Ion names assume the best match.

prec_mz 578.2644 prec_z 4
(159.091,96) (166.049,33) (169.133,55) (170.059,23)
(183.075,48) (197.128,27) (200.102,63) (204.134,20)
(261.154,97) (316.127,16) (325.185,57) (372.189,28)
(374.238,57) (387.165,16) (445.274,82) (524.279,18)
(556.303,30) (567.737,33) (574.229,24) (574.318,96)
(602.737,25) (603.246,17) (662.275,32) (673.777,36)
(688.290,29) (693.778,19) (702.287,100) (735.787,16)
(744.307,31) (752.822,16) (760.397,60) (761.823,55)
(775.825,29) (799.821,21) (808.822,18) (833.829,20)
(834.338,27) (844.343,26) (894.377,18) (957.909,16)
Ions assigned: y2 at 204.134 | y3 at 261.154 | y4 at 374.238 | y5 at 445.274 | y6 at 574.318 | y7 at 760.397 | y15++ at 808.822 | y16++ at 844.343 | y18++ at 957.909 | b2 at 200.102 | b5 at 524.279 | y6-H2O at 556.303 | y7-NH3++ at 372.189 | y15-H2O++ at 799.821 | b2-NH3 at 183.075 | internal PV-CO at 169.133 | internal PV at 197.128 | internal WE at 316.127 | internal QPV at 325.185 | internal WEA at 387.165 | internal PVQVAE(ca) at 662.275 | immonium W at 159.091
Sequence: AQPVQVAEGSEPDGFWEALGGK with a calcium ion in place of two protons (+37.947 Da); the site is not settled
P(correct): 0.90
Protein's organism: Homo sapiens
Precursor neutral mass: 2309.028 Da

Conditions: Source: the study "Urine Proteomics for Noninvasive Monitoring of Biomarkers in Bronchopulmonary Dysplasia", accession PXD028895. Sample source (organism): Homo sapiens. Protein cleavage by trypsin. MS/MS on Q Exactive, fragmentation by HCD.